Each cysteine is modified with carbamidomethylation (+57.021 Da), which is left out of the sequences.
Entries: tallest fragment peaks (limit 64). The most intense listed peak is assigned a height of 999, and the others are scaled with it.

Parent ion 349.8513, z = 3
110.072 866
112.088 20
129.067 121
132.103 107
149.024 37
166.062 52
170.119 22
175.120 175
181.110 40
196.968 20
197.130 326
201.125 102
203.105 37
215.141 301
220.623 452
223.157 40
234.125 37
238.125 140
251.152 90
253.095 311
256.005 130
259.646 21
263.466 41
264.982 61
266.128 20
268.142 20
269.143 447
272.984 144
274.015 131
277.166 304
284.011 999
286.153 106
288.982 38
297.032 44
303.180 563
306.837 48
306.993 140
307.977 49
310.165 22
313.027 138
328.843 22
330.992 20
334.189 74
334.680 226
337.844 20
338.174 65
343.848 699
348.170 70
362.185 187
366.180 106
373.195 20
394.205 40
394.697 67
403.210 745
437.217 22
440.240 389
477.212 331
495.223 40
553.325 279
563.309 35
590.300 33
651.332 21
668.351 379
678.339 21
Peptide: EIHDLHQR
Certainty: high, 99%
Mods: none
Mass error: +6.0 ppm
Share of listed intensity explained: 68%
Backbone bonds with an ion: 7 of 7
Protein match: Epoxide hydrolase 1 (EPHX1, P07099)
Residues: 59-66
Protein's organism: Homo sapiens
Observed mass: 1046.532 Da
Annotation:
110.07,Imm-H
403.21,y_6++
343.85,prec-H2O+++
303.18,y_2
220.62,y_3++
269.14,y_6+++
440.24,y_3
668.35,y_5
477.21,b_4-H2O
253.10,int HD
277.17,y_4++
215.14,a_2
553.33,y_4
334.68,y_5++
362.19,b_3-H2O
175.12,y_1
286.15,y_2-NH3
366.18,int IHD
251.15,int IH
394.70,y_6-NH3++
306.84,y_7+++
223.16,int IH-CO
394.21,y_6-H2O++
495.22,b_4
590.30,b_5-H2O
437.22,b_7++
266.13,int HQ
112.09,Imm-R-NH3

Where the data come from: Taxon: Homo sapiens. Fragmentation used: HCD.